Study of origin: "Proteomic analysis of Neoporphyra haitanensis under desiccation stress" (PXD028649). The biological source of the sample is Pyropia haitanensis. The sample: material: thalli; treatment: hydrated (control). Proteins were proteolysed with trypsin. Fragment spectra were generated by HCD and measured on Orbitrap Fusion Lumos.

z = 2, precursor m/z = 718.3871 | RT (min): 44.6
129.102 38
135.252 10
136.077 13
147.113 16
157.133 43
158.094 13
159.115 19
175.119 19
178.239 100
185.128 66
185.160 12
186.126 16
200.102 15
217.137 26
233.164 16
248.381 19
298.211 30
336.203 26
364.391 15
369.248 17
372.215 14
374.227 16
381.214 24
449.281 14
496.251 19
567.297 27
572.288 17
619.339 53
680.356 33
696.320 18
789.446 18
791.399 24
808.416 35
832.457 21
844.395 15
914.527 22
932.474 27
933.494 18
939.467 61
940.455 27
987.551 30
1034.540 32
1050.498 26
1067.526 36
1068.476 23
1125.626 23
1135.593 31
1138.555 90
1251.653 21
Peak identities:
147.113 → y1
381.214 → y3
680.356 → y6
808.416 → y7
939.467 → y8
1067.526 → y9
1138.555 → y10
1251.653 → y11
185.128 → b2
298.211 → b3
369.248 → b4
129.102 → y1-18
791.399 → y7-17
1050.498 → y9-17
157.133 → a2
136.077 → immonium Y
First choice: LAIAQMQLADYAK (very high, 99%)
Elemental formula: C64H106N16O19S; Backbone bonds with an ion: 8 of 12; Neutral mass: 1434.760 Da; Order taken from the database: L1-A2, L8-D10, Y11-A12